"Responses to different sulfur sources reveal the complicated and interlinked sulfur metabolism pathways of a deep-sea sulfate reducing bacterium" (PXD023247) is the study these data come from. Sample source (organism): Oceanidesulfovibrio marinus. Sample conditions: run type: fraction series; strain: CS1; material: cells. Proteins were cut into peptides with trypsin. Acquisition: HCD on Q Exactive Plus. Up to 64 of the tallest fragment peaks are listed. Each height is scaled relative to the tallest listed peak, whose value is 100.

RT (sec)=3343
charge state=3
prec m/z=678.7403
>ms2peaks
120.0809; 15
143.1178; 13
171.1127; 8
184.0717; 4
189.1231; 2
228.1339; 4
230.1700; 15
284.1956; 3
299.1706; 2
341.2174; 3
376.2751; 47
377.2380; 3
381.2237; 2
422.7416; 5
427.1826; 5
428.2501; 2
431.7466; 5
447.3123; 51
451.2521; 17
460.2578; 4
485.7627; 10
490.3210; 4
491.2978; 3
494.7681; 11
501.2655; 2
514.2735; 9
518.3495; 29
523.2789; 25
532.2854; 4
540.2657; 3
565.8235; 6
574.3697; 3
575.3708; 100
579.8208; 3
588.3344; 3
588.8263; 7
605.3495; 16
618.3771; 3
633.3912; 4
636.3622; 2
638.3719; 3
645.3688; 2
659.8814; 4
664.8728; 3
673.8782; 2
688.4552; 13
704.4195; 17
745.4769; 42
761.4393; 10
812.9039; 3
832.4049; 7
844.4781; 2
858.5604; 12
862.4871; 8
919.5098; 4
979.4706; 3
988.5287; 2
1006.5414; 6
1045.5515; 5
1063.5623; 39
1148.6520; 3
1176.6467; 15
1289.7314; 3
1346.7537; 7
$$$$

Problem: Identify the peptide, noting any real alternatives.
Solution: [+229.1629]-FLDVGTGSGILGIGAAK[+229.1629]
Confidence: 0.99

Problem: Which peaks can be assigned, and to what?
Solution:
* 376.28 = y1
* 447.31 = y2
* 518.35 = y3
* 575.37 = y4
* 688.46 = y5
* 745.48 = y6
* 858.56 = y7
* 377.24 = b1
* 490.32 = b2
* 605.35 = b3
* 704.42 = b4
* 761.44 = b5
* 862.49 = b6
* 919.51 = b7
* 1006.54 = b8
* 1063.56 = b9
* 1176.65 = b10
* 1289.73 = b11
* 1346.75 = b12
* 844.48 = b6-H2O
* 988.53 = b8-H2O
* 1045.55 = b9-H2O
* 1148.65 = a10
* 143.12 = internal GI-CO
* 171.11 = internal GI
* 228.13 = internal GIG
* 284.20 = internal GIL
* 299.17 = internal GIGA
* 341.22 = internal GILG
* 120.08 = F immonium
* 230.17 = intact tag

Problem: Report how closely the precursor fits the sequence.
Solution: Error +3.1 ppm vs. calculated m/z 678.7382.

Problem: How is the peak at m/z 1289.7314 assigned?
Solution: You are looking at b11 at m/z 1289.7314, which corresponds to the first 11 residues (FLDVGTGSGIL), charge 1+.

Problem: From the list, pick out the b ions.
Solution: b1, b2, b3, b4, b5, b6, b7, b8, b9, b10, b11 and b12.

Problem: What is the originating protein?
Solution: Ribosomal protein L11 methyltransferase (prmA, A0ABX6ND59), residues 169 to 185.